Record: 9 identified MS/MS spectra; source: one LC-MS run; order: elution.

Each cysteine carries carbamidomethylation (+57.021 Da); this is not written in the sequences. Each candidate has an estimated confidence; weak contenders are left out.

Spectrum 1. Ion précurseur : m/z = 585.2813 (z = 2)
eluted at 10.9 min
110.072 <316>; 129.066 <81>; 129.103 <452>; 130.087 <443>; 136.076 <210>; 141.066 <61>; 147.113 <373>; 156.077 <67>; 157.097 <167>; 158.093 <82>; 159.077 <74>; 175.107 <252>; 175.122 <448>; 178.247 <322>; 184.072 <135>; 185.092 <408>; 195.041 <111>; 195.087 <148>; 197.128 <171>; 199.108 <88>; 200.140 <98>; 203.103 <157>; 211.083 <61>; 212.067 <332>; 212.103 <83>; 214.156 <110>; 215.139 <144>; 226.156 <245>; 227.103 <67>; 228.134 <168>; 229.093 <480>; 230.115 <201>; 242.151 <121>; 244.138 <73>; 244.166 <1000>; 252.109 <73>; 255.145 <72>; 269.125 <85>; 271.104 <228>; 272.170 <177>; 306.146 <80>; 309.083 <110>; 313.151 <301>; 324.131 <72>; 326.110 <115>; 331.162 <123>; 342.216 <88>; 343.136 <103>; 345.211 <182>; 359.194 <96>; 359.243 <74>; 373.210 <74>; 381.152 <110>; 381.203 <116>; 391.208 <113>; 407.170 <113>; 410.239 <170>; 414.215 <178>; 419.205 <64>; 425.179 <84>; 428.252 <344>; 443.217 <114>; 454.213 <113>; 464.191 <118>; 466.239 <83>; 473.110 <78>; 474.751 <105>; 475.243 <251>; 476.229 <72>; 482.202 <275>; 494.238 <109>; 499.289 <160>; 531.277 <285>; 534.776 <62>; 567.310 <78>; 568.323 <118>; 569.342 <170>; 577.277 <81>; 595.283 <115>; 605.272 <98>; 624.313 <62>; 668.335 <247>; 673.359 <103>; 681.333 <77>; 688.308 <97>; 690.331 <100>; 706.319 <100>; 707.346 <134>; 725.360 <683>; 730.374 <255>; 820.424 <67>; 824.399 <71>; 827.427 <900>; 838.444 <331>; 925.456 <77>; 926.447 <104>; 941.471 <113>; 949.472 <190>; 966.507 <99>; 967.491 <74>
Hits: {"NNNPGSSAPSPK": "99%"}
Intensity explained: 34%
Peak assignments:
- y1, 147.11
- y2, 244.17
- y4, 428.25
- y5, 499.29
- y7, 673.36
- y8, 730.37
- y9, 827.43
- y9²⁺, 414.22
- y10, 941.47
- b2, 229.09
- b3, 343.14
- y1-H2O, 129.10
- y1-NH3, 130.09
- y2-H2O, 226.16
- y4-H2O, 410.24
- b2-H2O, 211.08
- b2-NH3, 212.07
- b3-NH3, 326.11
- internal-NPG, 269.13

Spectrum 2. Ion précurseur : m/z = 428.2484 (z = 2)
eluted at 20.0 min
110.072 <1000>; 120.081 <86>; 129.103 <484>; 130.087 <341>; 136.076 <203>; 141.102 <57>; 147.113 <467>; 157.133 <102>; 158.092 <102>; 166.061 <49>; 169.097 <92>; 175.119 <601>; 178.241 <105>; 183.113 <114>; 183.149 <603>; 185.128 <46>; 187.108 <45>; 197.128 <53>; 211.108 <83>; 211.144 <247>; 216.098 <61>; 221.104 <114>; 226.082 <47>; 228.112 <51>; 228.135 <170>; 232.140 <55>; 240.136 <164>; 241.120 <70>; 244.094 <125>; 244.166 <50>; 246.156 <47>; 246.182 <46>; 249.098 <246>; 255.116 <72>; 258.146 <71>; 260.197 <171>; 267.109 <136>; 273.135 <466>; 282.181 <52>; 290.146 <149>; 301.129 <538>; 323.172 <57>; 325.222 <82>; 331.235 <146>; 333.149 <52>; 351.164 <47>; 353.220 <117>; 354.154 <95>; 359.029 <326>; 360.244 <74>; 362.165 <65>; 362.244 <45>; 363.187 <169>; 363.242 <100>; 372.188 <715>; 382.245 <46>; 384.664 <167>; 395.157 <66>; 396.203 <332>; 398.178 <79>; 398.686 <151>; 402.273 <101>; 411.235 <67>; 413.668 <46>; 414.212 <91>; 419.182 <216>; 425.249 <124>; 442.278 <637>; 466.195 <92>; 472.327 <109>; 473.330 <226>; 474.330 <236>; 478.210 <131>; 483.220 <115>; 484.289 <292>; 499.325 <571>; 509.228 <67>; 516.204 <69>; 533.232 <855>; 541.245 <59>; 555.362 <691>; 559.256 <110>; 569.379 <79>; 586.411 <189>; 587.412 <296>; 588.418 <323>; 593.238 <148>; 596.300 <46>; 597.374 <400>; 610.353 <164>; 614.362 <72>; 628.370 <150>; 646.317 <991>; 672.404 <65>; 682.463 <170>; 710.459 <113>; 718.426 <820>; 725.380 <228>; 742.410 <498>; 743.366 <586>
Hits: {"INEPAAIK": "90%"}
Intensity explained: 17%
Peak assignments:
- y1, 147.11
- y2, 260.20
- y3, 331.24
- y4, 402.27
- y5, 499.33
- y6, 628.37
- y7, 742.41
- b2, 228.14
- b6, 596.30
- y1-H2O, 129.10
- y1-NH3, 130.09
- y6-H2O, 610.35
- y7-NH3, 725.38
- b2-NH3, 211.11

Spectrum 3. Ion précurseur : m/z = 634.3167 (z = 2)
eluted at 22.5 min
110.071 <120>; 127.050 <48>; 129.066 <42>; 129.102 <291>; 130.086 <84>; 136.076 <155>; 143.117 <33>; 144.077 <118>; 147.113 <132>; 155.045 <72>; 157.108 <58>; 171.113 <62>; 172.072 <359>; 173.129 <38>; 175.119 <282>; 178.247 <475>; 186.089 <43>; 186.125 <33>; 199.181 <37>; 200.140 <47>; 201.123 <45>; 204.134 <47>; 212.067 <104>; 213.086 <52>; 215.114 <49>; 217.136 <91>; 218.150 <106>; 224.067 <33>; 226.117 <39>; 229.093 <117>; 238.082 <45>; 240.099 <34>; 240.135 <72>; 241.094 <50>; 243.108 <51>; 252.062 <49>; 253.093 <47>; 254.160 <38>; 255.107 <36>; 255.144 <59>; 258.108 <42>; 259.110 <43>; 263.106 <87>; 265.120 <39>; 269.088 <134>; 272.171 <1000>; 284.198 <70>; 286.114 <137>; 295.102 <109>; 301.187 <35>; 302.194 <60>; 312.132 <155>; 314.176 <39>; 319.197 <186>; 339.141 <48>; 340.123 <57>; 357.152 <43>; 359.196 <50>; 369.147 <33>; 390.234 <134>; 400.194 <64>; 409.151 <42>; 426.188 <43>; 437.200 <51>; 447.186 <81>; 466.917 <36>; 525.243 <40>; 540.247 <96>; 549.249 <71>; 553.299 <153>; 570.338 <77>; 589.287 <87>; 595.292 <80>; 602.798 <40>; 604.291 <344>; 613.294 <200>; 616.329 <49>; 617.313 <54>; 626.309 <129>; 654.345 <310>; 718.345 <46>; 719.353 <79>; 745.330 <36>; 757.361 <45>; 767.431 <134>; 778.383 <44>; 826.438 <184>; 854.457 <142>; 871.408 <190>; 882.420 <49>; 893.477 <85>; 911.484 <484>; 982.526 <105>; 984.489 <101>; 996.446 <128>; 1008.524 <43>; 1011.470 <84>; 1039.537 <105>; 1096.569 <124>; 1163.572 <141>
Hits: {"NGGGAGSITYATAK": "99%"}
Intensity explained: 40%
Species: Moorella thermoacetica
Peak assignments:
- y1, 147.11
- y2, 218.15
- y3, 319.20
- y4, 390.23
- y5, 553.30
- y6, 654.35
- y7, 767.43
- y8, 854.46
- y9, 911.48
- y10, 982.53
- y11, 1039.54
- y12, 1096.57
- b2, 172.07
- b3, 229.09
- b4, 286.11
- b5, 357.15
- y1-H2O, 129.10
- y1-NH3, 130.09
- y2-H2O, 200.14
- y2-NH3, 201.12
- y3-H2O, 301.19
- y9-H2O, 893.48
- b2-NH3, 155.05
- b3-NH3, 212.07
- b4-NH3, 269.09
- b5-H2O, 339.14
- b5-NH3, 340.12
- a2, 144.08
- internal-GGA, 186.09
- internal-GGGA, 243.11
- internal-TYAT, 437.20
- Y immonium, 136.08

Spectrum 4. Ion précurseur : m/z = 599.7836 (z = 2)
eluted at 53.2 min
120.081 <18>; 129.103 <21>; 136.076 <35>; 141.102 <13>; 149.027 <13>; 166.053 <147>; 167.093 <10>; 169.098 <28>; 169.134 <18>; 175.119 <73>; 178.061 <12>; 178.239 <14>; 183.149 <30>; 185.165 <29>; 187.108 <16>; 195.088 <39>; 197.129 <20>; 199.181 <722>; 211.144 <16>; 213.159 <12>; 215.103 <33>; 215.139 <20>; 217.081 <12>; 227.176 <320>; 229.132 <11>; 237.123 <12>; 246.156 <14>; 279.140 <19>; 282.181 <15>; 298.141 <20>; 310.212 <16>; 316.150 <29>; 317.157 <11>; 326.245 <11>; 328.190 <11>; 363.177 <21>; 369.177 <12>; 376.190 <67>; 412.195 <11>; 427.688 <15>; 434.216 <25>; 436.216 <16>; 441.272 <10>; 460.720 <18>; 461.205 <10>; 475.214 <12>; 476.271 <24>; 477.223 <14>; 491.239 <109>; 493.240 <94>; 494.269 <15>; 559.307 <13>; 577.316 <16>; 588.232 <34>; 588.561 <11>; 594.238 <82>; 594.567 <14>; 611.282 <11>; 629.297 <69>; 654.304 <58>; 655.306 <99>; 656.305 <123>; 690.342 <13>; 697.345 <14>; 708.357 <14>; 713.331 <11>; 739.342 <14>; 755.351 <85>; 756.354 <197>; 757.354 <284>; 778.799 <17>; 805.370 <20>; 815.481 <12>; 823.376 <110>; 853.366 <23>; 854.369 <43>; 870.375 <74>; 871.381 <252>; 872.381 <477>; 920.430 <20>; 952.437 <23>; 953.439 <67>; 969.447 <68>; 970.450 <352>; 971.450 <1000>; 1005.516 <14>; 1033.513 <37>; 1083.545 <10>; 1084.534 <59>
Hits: {"GHPALTMDPIM[Oxidation]": "90%"}
Intensity explained: 10%
Peak assignments:
- y1, 166.05
- y2, 279.14
- y3, 376.19
- b2, 195.09
- b4, 363.18
- b6, 577.32
- b7, 708.36
- b8, 823.38
- b8²⁺, 412.20
- b9, 920.43
- b9²⁺, 460.72
- b10, 1033.51
- y2-CH4SO, 215.14
- b6-H2O, 559.31
- b7-H2O, 690.34
- b8-H2O, 805.37
- a2, 167.09
- a10, 1005.52
Probable second peptide in the scan: LIVDTYGGMAR, charge 2, m/z 598.31; its peaks: y1 175.12, b2 227.18, y2 246.16, b3 326.25, y4 434.22, b4 441.27, y5 491.24, y6 654.30, y7 755.35, y8 870.38, y9 969.45

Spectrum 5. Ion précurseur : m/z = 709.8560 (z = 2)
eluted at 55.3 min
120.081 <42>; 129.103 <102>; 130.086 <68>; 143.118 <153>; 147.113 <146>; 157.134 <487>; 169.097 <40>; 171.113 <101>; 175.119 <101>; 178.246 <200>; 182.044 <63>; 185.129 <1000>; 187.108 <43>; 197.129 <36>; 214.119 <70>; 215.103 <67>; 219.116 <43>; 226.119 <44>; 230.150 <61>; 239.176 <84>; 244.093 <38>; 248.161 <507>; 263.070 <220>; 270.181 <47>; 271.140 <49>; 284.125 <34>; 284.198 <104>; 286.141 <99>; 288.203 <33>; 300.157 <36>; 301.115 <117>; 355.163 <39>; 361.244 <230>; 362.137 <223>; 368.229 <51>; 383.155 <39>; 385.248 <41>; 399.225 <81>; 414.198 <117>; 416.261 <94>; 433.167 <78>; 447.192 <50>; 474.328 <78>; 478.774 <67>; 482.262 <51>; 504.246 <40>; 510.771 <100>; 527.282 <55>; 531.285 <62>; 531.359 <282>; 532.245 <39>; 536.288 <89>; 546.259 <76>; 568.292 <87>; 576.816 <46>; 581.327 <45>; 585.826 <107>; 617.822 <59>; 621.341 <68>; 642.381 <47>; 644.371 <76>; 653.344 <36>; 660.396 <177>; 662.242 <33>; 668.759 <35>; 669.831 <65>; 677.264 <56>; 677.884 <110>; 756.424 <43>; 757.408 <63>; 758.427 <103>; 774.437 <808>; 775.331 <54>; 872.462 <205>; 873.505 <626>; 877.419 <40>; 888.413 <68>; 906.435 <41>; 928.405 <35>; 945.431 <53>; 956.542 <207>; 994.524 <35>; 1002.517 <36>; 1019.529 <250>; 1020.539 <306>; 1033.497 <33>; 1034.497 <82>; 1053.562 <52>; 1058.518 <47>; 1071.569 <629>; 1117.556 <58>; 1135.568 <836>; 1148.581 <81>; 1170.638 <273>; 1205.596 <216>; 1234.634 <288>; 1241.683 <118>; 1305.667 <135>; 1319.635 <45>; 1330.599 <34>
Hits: {"VNGEFNNLDQIR": "90%"}
Intensity explained: 12%
Peak assignments:
- y1, 175.12
- y2, 288.20
- y3, 416.26
- y4, 531.29
- y5, 644.37
- y6, 758.43
- y7, 872.46
- y8, 1019.53
- y9, 1148.58
- y10, 1205.60
- y11, 1319.64
- b2, 214.12
- b3, 271.14
- b7, 775.33
- b8, 888.41
- y8-NH3, 1002.52
- b4-NH3, 383.16
- F immonium, 120.08
Probable second peptide in the scan: IAVDM[Oxidation]VNEGLITK, charge 2, m/z 709.88; its peaks: y1 147.11, b2 185.13, y2 248.16, b3 284.20, y3 361.24, b4 399.23, y4 474.33, b5 546.26, y6 660.40, y7 774.44, y8 873.51, b9 945.43, y9 1020.54, b10 1058.52, y10 1135.57, y11 1234.63, y12 1305.67

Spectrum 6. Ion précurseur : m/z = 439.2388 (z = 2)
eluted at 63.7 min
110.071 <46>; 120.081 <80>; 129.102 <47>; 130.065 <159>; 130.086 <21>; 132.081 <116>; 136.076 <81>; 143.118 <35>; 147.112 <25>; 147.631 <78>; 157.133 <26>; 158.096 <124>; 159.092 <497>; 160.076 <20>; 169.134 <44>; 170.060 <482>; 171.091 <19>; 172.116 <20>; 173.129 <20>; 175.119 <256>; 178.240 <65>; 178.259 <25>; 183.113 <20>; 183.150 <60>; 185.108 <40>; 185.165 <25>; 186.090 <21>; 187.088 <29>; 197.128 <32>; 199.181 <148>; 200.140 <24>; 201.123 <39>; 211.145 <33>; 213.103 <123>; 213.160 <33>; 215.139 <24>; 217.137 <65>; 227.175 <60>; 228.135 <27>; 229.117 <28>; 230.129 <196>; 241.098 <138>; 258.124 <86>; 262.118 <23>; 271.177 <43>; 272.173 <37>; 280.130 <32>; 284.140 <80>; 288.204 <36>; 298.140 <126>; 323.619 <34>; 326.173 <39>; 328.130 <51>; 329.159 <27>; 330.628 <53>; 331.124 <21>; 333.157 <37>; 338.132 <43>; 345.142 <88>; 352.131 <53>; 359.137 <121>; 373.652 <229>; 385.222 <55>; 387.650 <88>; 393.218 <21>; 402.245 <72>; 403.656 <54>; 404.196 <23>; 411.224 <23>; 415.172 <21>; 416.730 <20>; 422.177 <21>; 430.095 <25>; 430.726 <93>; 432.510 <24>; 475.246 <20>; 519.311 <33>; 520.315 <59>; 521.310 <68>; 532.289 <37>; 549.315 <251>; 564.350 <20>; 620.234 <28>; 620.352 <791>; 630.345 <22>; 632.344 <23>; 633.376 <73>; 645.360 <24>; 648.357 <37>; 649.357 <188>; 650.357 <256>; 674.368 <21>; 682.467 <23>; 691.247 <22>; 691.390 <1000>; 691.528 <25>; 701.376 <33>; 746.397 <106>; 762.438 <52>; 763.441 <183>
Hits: {"WAAFNIR": "99%"}
Intensity explained: 43%
Peak assignments:
- y1, 175.12
- y2, 288.20
- y3, 402.25
- y4, 549.32
- y5, 620.35
- y6, 691.39
- b2, 258.12
- b3, 329.16
- y2-NH3, 271.18
- y3-NH3, 385.22
- y4-NH3, 532.29
- y6-NH3, 674.37
- a2, 230.13
- prec-NH3²⁺, 430.73
- internal-NI-CO, 200.14
- internal-NI, 228.14
- internal-FN, 262.12
- internal-AFN, 333.16
- internal-AAFN, 404.20
- F immonium, 120.08
- W immonium, 159.09

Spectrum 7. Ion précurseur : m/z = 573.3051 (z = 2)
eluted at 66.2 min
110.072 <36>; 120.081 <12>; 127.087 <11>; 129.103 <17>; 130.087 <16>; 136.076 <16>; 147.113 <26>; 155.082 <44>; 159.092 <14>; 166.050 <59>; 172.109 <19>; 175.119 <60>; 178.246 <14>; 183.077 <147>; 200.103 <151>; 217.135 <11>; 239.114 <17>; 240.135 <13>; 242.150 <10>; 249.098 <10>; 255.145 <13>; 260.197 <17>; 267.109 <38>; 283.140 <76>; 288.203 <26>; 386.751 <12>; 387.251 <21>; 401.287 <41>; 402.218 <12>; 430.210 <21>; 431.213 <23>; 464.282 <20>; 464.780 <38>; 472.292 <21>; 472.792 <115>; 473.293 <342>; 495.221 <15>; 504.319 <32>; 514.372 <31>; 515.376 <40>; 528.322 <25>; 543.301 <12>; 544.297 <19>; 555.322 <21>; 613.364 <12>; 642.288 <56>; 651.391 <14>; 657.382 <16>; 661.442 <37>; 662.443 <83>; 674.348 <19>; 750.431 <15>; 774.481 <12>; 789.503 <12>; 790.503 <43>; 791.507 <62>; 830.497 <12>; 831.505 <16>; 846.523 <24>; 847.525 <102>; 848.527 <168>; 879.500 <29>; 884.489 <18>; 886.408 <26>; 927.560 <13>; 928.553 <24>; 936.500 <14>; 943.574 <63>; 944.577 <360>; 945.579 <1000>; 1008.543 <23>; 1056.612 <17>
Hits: {"HEVEFPFLK": "90%"}
Intensity explained: 10%
Peak assignments:
- y1, 147.11
- y2, 260.20
- y4, 504.32
- y5, 651.39
- y7, 879.50
- y8, 1008.54
- b2, 267.11
- b4, 495.22
- b5, 642.29
- b7, 886.41
- y1-H2O, 129.10
- y1-NH3, 130.09
- b2-H2O, 249.10
- a2, 239.11
- H immonium, 110.07
- F immonium, 120.08
Probable second peptide in the scan: AQPGQFIILR, charge 2, m/z 571.84; its peaks: y1 175.12, b2 200.10, y2 288.20, y3 401.29, y4 514.37, y5 661.44, y6 789.50, y7 846.52, y8 943.57

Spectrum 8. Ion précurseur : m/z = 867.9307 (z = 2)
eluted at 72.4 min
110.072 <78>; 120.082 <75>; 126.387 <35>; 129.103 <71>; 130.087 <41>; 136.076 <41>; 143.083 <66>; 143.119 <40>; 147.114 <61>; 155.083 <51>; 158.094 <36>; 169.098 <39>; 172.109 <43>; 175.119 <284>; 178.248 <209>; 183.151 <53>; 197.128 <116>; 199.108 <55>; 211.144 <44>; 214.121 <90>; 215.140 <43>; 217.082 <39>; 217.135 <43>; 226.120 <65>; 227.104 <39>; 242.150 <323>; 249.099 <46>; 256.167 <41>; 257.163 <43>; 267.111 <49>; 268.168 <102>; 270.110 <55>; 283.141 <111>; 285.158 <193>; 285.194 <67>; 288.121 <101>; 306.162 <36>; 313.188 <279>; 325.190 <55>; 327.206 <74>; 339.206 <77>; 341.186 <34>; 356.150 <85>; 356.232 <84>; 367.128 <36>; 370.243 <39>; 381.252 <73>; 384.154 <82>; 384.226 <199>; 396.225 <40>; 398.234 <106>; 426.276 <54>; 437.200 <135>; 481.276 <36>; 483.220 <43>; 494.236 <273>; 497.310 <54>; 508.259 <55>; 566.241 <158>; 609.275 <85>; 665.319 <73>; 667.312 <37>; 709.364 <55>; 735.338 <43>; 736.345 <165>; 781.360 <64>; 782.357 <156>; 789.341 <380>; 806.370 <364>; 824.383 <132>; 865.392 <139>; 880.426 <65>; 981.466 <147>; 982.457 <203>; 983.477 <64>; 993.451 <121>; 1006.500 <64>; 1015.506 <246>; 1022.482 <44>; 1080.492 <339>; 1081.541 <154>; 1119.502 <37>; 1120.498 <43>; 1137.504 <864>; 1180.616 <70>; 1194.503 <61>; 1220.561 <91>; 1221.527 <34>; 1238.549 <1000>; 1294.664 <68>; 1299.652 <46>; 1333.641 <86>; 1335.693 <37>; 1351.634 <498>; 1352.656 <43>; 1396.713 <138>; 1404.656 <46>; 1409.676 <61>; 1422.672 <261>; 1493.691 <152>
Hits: {"AAVAALTGSQEAVEMMR": "99%"}
Intensity explained: 49%
Peak assignments:
- y1, 175.12
- y2, 306.16
- y3, 437.20
- y4, 566.24
- y5, 665.32
- y6, 736.35
- y7, 865.39
- y8, 993.45
- y9, 1080.49
- y10, 1137.50
- y11, 1238.55
- y12, 1351.63
- y13, 1422.67
- y14, 1493.69
- b2, 143.08
- b3, 242.15
- b4, 313.19
- b5, 384.23
- b6, 497.31
- y1-NH3, 158.09
- y10-H2O, 1119.50
- y11-NH3, 1221.53
- y12-H2O, 1333.64
- y12-H2O²⁺, 667.31
- y13-H2O, 1404.66
- a4, 285.19
- a5, 356.23
- internal-LT-H2O, 197.13
- internal-LT, 215.14
- internal-AAL, 256.17
- y10-H2O M+1, 1120.50

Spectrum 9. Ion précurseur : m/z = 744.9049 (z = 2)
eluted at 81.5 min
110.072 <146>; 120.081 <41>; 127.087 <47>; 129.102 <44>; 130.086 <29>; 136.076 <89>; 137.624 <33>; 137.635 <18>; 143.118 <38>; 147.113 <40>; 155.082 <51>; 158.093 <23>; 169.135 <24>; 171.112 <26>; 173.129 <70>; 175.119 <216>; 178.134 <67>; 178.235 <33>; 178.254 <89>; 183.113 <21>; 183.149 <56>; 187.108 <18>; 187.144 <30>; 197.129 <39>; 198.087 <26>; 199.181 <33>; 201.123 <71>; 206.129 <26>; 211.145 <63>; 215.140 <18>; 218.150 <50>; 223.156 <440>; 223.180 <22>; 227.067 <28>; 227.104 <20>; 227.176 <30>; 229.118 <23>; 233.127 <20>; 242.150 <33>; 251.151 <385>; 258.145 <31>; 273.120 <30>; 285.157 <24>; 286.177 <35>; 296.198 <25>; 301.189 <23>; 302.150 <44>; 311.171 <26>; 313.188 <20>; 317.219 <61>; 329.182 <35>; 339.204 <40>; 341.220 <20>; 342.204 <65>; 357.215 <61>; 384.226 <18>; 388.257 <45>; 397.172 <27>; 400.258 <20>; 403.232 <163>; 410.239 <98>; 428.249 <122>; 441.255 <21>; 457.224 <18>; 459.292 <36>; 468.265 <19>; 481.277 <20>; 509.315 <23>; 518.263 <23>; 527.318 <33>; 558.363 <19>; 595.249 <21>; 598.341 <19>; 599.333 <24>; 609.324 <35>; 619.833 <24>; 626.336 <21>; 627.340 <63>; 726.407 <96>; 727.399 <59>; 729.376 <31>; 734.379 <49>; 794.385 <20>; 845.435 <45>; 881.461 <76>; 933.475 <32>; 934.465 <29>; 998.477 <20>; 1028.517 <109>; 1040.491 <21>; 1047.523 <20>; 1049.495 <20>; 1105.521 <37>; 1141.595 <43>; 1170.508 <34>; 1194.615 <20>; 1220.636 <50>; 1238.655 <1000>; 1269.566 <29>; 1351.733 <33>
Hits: {"HLPLFFSNLTSGR": "99%"}
Intensity explained: 49%
Peak assignments:
- y1, 175.12
- y7, 734.38
- y9, 1028.52
- y10, 1141.60
- y11, 1238.66
- y11²⁺, 619.83
- y12, 1351.73
- b2, 251.15
- y1-NH3, 158.09
- y3-NH3, 302.15
- y11-H2O, 1220.64
- a2, 223.16
- internal-LP-CO, 183.15
- internal-LT-CO, 187.14
- internal-LT-H2O, 197.13
- internal-LP, 211.15
- internal-LT, 215.14
- internal-NLT-H2O, 311.17
- internal-NLT, 329.18
- H immonium, 110.07
- F immonium, 120.08

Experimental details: The sample analysed here came from Moorella thermoacetica ATCC 39073. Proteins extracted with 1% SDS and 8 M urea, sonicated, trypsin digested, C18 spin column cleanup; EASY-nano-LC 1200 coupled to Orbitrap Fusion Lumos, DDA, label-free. The sample: strain: ATCC 39073. enzyme=trypsin. Instrument: Orbitrap Fusion Lumos, HCD.